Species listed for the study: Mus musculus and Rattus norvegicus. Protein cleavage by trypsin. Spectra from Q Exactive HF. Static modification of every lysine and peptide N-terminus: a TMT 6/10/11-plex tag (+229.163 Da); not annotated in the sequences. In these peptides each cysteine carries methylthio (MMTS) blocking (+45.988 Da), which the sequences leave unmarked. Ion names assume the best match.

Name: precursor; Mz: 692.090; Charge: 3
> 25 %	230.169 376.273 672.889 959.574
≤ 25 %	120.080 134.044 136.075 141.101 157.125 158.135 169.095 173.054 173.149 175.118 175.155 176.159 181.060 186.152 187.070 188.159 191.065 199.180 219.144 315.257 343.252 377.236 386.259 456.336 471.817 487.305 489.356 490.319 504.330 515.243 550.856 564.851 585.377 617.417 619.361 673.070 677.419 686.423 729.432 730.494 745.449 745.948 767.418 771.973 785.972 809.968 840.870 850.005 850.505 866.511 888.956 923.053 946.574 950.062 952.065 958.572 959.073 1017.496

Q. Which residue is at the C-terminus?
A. Lysine, written K.

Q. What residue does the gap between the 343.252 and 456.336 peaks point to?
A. The match is leucine or isoleucine (L/I): gap 113.084, residue mass 113.084.

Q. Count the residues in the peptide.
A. 12 residues long.

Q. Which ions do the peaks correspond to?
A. [(187.070, "internal-GE"), (230.169, "whole tag"), (315.257, "a1"), (343.252, "b1"), (376.273, "y1"), (456.336, "b2"), (471.817, "b4 2+"), (487.305, "y2-NH3"), (504.330, "y2"), (564.851, "b6 2+"), (585.377, "b3"), (617.417, "y3"), (672.889, "b8 2+"), (686.423, "parent-NH3 3+"), (729.432, "b9 2+"), (730.494, "y4"), (745.449, "y9 2+"), (745.948, "y9 2+ M+1"), (785.972, "b10 2+"), (809.968, "y10 2+"), (850.005, "b11 2+"), (850.505, "b11 2+ M+1"), (866.511, "y11 2+"), (946.574, "y6")]

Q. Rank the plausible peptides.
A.
#1 LIEKGETDLIQK - near certain, 99%